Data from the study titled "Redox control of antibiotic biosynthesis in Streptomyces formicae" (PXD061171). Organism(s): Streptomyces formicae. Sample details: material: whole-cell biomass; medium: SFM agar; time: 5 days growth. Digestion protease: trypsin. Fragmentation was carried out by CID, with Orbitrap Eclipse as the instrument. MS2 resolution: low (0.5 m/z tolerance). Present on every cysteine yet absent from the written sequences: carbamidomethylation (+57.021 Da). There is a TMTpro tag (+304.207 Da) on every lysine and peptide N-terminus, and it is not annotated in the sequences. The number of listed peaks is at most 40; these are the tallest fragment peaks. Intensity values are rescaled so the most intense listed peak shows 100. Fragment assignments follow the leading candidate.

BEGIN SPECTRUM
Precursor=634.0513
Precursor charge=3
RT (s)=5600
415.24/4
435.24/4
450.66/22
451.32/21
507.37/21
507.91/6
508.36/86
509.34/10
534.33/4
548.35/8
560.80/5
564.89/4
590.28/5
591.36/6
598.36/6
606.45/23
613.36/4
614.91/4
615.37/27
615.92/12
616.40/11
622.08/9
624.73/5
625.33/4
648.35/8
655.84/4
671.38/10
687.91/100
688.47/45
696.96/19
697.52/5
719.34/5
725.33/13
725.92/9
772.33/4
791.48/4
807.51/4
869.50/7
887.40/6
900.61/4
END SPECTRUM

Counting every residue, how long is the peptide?
Its length is 12 residues.

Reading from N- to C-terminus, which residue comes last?
Lysine, written K.

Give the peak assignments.
450.66: b6++; 451.32: y1; 507.37: b7++; 508.36: y2; 509.34: y2 iso1; 564.89: b8++; 606.45: b9-H2O++; 615.37: b9++; 671.38: y3; 687.91: b10-H2O++; 696.96: b10++; 725.33: b11++; 869.50: y5-H2O; 887.40: y5; 900.61: b6

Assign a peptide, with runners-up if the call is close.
{"ALVQLAIDTYGK": "confident, 99%"}

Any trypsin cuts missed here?
None were missed.

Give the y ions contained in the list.
y1, y2, y3 and y5.

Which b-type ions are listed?
b6, b7, b8, b9, b10 and b11.